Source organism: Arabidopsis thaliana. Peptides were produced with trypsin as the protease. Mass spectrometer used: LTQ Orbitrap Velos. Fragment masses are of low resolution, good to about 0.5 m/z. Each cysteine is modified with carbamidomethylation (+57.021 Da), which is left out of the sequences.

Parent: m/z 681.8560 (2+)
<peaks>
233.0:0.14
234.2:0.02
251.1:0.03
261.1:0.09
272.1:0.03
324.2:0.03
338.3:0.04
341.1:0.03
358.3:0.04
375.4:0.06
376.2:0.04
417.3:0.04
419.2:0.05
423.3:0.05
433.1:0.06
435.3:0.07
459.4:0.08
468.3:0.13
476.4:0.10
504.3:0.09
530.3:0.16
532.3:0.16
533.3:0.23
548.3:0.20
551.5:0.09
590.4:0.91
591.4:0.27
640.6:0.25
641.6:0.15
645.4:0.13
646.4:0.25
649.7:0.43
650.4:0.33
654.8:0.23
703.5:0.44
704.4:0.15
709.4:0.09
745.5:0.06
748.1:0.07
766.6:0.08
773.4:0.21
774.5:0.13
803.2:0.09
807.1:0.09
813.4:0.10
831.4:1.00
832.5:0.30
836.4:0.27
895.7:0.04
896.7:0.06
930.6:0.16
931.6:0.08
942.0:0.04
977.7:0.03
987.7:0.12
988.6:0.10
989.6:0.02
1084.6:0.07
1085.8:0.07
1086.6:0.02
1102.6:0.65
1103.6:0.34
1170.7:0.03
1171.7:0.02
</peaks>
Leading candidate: M[Oxidation]LN[Deamidated]GVQLGGTTVR
Reliability: confident
Error: +0.1 ppm
Cleavages seen: 9 of 12
Order taken from the database: M1-L2, T11-R13
Assigned peaks:
b2: 261.1
y3: 375.4
b3: 376.2
b4: 433.1
y4-17: 459.4
y4: 476.4
a5: 504.3
b5: 532.3
y5: 533.3
y6: 590.4
y6 iso1: 591.4
y7: 703.5
y7 iso1: 704.4
b7: 773.4
b7 iso1: 774.5
b8-17: 813.4
y8: 831.4
y8 iso1: 832.5
y9: 930.6
y9 iso1: 931.6
y10: 987.7
y11-18: 1084.6
y11: 1102.6
y11 iso1: 1103.6
b12-18: 1170.7